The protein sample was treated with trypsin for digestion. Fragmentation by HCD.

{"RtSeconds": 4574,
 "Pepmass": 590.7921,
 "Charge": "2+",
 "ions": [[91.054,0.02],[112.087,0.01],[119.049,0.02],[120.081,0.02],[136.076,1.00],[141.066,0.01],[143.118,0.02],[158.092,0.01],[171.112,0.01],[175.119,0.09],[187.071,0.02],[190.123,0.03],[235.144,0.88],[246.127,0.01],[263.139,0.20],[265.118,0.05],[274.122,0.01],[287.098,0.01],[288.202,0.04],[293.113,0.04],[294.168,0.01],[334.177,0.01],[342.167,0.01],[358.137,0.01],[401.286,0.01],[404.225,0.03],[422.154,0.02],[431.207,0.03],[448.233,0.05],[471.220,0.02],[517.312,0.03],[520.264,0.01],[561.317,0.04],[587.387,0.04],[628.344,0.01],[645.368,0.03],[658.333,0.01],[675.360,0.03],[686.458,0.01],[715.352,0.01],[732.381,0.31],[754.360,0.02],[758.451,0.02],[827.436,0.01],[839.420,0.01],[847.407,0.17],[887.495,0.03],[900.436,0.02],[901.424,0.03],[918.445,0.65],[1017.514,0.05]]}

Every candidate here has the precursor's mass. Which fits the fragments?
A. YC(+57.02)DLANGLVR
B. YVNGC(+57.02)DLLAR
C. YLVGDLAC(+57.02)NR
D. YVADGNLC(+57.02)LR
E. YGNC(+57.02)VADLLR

D = YVADGNLC(+57.02)LR. Number of matched b and y ions: 2 for A, 4 for B, 3 for C, 11 for D and 4 for E.

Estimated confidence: secure
Ions assigned: 112.087 = Imm-R-17, 136.076 = Imm-Y, 143.118 = VA-28 internal, 158.092 = y(1)-17, 171.112 = VA internal, 175.119 = y(1), 187.071 = AD internal, 235.144 = a(2), 246.127 = LC(+57.02)-28 internal, 263.139 = b(2), 274.122 = LC(+57.02) internal, 287.098 = DGN internal, 288.202 = y(2), 334.177 = b(3), 358.137 = ADGN internal, 431.207 = y(3)-17, 448.233 = y(3), 561.317 = y(4), 658.333 = y(5)-17, 675.360 = y(5), 732.381 = y(6), 847.407 = y(7), 900.436 = y(8)-18, 901.424 = y(8)-17, 918.445 = y(8), 1017.514 = y(9)